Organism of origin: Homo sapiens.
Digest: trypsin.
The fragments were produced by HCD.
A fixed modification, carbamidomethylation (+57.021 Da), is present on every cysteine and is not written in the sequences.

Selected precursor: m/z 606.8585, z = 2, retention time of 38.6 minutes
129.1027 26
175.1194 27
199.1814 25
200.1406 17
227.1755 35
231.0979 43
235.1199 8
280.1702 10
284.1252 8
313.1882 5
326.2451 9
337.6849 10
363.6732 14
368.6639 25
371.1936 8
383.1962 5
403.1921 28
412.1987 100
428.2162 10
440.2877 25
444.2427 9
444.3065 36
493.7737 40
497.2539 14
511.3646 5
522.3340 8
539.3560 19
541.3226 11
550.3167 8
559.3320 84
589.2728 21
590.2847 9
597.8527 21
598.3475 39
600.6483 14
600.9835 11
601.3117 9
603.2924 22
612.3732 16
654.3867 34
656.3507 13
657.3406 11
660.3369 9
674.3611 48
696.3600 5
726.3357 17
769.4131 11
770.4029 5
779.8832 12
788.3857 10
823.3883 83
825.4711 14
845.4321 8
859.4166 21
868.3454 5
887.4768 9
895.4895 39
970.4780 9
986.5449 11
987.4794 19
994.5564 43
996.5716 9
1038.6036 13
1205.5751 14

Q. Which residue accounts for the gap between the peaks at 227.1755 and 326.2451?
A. The match is valine (V): gap 99.0696, residue mass 99.0684.

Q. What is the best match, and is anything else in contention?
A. LIVNVN[Deamidated]DLRR
P(correct): 99%
Alternatives: none

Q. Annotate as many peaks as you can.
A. y1 at 175.1194 | y3 at 444.3065 | y4 at 559.3320 | y5 at 674.3611 | y5^2 at 337.6849 | y7 at 887.4768 | y7^2 at 444.2427 | y8 at 986.5449 | y8^2 at 493.7737 | y9^2 at 550.3167 | b2 at 227.1755 | b3 at 326.2451 | b4 at 440.2877 | b5 at 539.3560 | b6 at 654.3867 | b7 at 769.4131 | b9 at 1038.6036 | y4-18 at 541.3226 | y5-18 at 656.3507 | y5-17 at 657.3406 | b5-17 at 522.3340 | a2 at 199.1814 | a5 at 511.3646 | parent-18^2 at 597.8527 | parent-17^2 at 598.3475 | internal VNV at 313.1882 | internal VNVN[Deamidated] at 428.2162

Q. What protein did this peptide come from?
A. DNA replication licensing factor MCM3 (MCM3, P25205), residues 47 to 56.

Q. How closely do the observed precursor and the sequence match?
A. Theoretical m/z 606.8566; mass error +3.2 ppm.

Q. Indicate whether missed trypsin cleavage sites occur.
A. After R9; 1 in total.

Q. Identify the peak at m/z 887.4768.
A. The peak at m/z 887.4768 is assigned to y7, which represents the last 7 residues (NVNDLRR), charge 1+.